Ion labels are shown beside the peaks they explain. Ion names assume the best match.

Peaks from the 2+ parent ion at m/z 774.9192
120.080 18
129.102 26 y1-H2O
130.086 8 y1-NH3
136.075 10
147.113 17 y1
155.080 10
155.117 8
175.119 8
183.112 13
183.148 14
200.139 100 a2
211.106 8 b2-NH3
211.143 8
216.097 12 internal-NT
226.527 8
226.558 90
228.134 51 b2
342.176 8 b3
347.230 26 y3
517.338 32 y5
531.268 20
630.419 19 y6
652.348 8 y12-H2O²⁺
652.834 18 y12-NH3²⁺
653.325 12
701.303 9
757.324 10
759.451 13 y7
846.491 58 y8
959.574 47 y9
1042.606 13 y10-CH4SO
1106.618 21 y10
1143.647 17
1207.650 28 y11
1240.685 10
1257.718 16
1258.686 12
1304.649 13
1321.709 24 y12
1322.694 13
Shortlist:
1) NLNTM(+15.99)LSEIGLSLK (confidence 0.99)
Modified residues: oxidation on M5
Error: +0.6 ppm
Intensity explained: 63%
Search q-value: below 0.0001
Protein's organism: Fervidobacterium pennivorans
Precursor neutral mass: 1547.824 Da
Order taken from the database: N1-L2, G10-L11, S12-L13

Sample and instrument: Source organism: Fervidobacterium pennivorans DSM 9078. Sample conditions: strain: DSM 9078; genome: CP003260. Digestion was done with trypsin. Recorded on Orbitrap Exploris 480.